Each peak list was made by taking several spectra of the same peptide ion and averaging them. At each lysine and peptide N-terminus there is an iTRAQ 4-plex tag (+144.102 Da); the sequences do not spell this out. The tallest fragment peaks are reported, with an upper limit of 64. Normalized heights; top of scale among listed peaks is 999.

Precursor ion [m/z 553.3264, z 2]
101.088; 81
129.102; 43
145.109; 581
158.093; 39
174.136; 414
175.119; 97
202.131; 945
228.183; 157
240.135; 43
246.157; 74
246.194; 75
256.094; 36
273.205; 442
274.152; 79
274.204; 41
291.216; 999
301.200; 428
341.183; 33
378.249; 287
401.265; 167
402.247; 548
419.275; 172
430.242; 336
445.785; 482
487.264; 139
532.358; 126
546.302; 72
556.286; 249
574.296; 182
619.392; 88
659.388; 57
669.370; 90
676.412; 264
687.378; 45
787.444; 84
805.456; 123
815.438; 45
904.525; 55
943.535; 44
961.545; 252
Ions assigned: {"cleaved tag": 145.109, "a1": 174.136, "b1": 202.131, "a2": 273.205, "a2+i": 274.204, "y1": 291.216, "b2": 301.200, "y2-H2O": 401.265, "a3": 402.247, "y2": 419.275, "b3": 430.242, "b4": 487.264, "y3": 532.358, "a5": 546.302, "b5-H2O": 556.286, "b5": 574.296, "y4": 619.392, "y5-NH3": 659.388, "b6-H2O": 669.370, "y5": 676.412, "b6": 687.378, "y6-H2O": 787.444, "y6": 805.456, "b7": 815.438, "y7": 904.525}
Top candidate: GVEGSLQK
Posterior probability: 99%
Close rivals: none found
Backbone bonds with an ion: 7 of 7; Protein match: Ferredoxin-dependent glutamate synthase 1, chloroplastic/mitochondrial (GLU1, Q9ZNZ7); Protein positions: 683-690; Species: Arabidopsis thaliana

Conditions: Sample source (organism): Arabidopsis thaliana. Fragmentation type: HCD.